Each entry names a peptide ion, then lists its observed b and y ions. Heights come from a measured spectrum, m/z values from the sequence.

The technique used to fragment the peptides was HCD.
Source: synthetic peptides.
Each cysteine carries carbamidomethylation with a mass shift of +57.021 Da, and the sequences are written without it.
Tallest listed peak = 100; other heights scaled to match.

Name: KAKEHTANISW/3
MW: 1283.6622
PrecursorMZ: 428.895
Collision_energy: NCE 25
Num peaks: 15
200.1394 4 b2+
205.0972 63 y1+
292.1292 22 y2+
328.2343 1 b3+
348.1954 1 b6++
383.7140 2 b7++
440.7354 41 b8++
457.2769 1 b4+
497.2774 66 b9++
540.7935 100 b10++
594.3358 3 b5+
695.3835 1 b6+
766.4206 3 b7+
880.4636 5 b8+
993.5476 1 b9+

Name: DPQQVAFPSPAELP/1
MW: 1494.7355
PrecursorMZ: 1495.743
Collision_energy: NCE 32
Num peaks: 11
229.1547 4 y2+
341.1456 11 b3+
469.2041 66 b4+
526.2871 24 y5+
568.2725 70 b5+
613.3192 5 y6+
639.3097 100 b6+
710.3719 50 y7+
786.3781 72 b7+
857.4404 30 y8+
970.4629 5 b9+

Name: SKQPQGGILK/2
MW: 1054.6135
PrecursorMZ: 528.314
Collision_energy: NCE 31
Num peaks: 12
147.1128 37 y1+
216.1343 44 b2+
244.1656 4 y5++
260.1969 10 y2+
285.1557 3 b5++
344.1928 45 b3+
484.7980 3 y9++
487.3239 8 y5+
615.3824 2 y6+
712.4352 100 y7+
796.4312 7 b8+
840.4938 9 y8+

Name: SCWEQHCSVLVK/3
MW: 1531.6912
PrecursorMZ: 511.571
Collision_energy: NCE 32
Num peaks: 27
147.1128 69 y1+
246.1812 46 y2+
248.0699 81 b2+
353.2018 1 y6++
359.2653 19 y3+
414.6583 2 b6++
421.7313 24 y7++
434.1493 4 b3+
458.3337 6 y4+
485.7606 9 y8++
494.6736 4 b7++
538.1896 3 b8++
545.3657 15 y5+
550.2819 27 y9++
563.1918 2 b4+
587.7239 1 b9++
643.3215 100 y10++
705.3964 27 y6+
723.3369 14 y11++
828.3093 5 b6+
842.4553 23 y7+
970.5139 10 y8+
988.3400 2 b7+
1075.3721 1 b8+
1099.5564 6 y9+
1174.4404 3 b9+
1287.5245 1 b10+

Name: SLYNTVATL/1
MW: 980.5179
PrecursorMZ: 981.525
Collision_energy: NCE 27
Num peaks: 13
201.1234 15 b2+
233.1496 7 y2+
304.1867 6 y3+
364.1867 19 b3+
403.2551 4 y4+
478.2296 38 b4+
504.3028 10 y5+
579.2773 100 b5+
618.3457 7 y6+
678.3457 69 b6+
749.3828 42 b7+
781.4091 8 y7+
850.4305 27 b8+

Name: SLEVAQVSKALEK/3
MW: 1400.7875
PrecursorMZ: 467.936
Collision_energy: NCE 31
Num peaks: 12
147.1128 45 y1+
201.1234 100 b2+
330.1660 8 b3+
451.7689 14 y8++
460.2766 9 y4+
487.2875 46 y9++
536.8217 35 y10++
601.3430 84 y11++
675.4036 33 y6+
774.4720 29 y7+
902.5306 10 y8+
973.5677 22 y9+

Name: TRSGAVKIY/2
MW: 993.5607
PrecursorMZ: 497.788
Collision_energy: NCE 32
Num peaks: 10
182.0812 26 y1+
258.1561 2 b2+
295.1652 17 y2+
350.7086 4 b7++
407.2507 60 b8++
423.2602 3 y3+
473.2467 16 b5+
572.3151 90 b6+
700.4100 100 b7+
813.4941 4 b8+

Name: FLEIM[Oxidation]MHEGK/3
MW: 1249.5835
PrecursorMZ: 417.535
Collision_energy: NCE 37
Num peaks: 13
147.1128 33 y1+
204.1343 55 y2+
235.6215 6 y4++
261.1598 16 b2+
301.1418 6 y5++
333.1768 51 y3+
374.6595 11 y6++
431.2015 7 y7++
470.2358 100 y4+
601.2762 58 y5+
748.3116 37 y6+
861.3958 10 y7+
990.4383 3 y8+

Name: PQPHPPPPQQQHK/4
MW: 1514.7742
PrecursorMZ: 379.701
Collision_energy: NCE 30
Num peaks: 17
147.1128 20 y1+
226.1186 45 b2+
279.1452 33 b5++
284.1717 38 y2+
320.5068 33 y8+++
323.1714 41 b3+
327.6715 64 b6++
376.1979 24 b7++
383.2037 37 y6++
431.7301 90 y7++
460.2303 54 b4+
473.5811 24 y12+++
480.2565 93 y8++
557.2831 100 b5+
765.4002 55 y6+
862.4530 18 y7+
959.5057 23 y8+

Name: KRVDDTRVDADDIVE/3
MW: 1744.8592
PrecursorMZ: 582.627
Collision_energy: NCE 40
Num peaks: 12
148.0604 23 y1+
247.1288 7 y2+
285.2033 2 b2+
436.2408 2 b7++
499.2987 4 b4+
543.2885 11 b9++
578.8071 1 b10++
614.3256 17 b5+
636.3206 14 b11++
693.8340 100 b12++
750.3761 7 b13++
799.9103 1 b14++

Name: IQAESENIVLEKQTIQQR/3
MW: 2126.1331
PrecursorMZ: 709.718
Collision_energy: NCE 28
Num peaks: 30
175.1190 2 y1+
242.1499 30 b2+
303.1775 1 y2+
313.1870 6 b3+
387.2169 1 y6++
431.2361 4 y3+
442.2296 1 b4+
451.2643 1 y7++
515.7856 1 y8++
529.2617 1 b5+
544.3202 2 y4+
572.3276 3 y9++
621.8619 4 y10++
645.3679 3 y5+
678.4039 2 y11++
735.4254 6 y12++
772.3472 1 b7+
773.4265 6 y6+
799.9467 4 y13++
843.4626 16 y14++
885.4312 1 b8+
901.5214 5 y7+
907.9839 17 y15++
943.5025 100 y16++
984.4996 1 b9+
1007.5318 7 y17++
1030.5640 5 y8+
1143.6481 7 y9+
1242.7164 6 y10+
1355.8005 1 y11+